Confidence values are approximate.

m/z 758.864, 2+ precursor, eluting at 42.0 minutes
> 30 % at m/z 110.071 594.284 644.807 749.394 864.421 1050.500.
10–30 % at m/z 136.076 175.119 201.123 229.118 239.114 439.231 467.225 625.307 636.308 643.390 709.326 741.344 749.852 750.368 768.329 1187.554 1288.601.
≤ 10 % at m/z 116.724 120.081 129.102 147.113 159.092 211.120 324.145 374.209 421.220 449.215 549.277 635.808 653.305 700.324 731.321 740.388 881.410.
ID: VETHWDLSSWTR
Confidence: 99%
Modifications: none
Formula: C68H97N19O21
Monoisotopic mass: 1515.7106 Da
Matched intensity: 83%
Bond coverage: 9 of 11
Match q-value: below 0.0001
Protein: PH domain-containing protein (F2P81_006709, A0A6A4TD49)
Location: 258-269
Species: Scophthalmus maximus
Order not shown by the fragments: S9-T11
Explained peaks: imm. H = 110.071; imm. W = 159.092; y1 = 175.119; a2 = 201.123; int TH-CO = 211.120; b2 = 229.118; int TH = 239.114; int HW = 324.145; a4 = 439.231; b4-H2O = 449.215; b4 = 467.225; y4 = 549.277; y9^2+ = 594.284; a5 = 625.307; y10-H2O^2+ = 635.808; y5 = 636.308; y10^2+ = 644.807; b5 = 653.305; y11-H2O^2+ = 700.324; y11^2+ = 709.326; y6 = 749.394; parent-H2O^2+ = 749.852; b6 = 768.329; y7 = 864.421; b7 = 881.410; y8 = 1050.500; y9 = 1187.554; y10 = 1288.601

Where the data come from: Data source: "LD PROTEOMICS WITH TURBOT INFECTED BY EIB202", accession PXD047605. The sample is from Scophthalmus maximus. Recorded for this sample: material: liver lipid droplets; time: 48 hours post-injection; treatment: PBS injection (control). The digesting enzyme was trypsin. Instrument used: Q Exactive HF. Fragmentation used: HCD.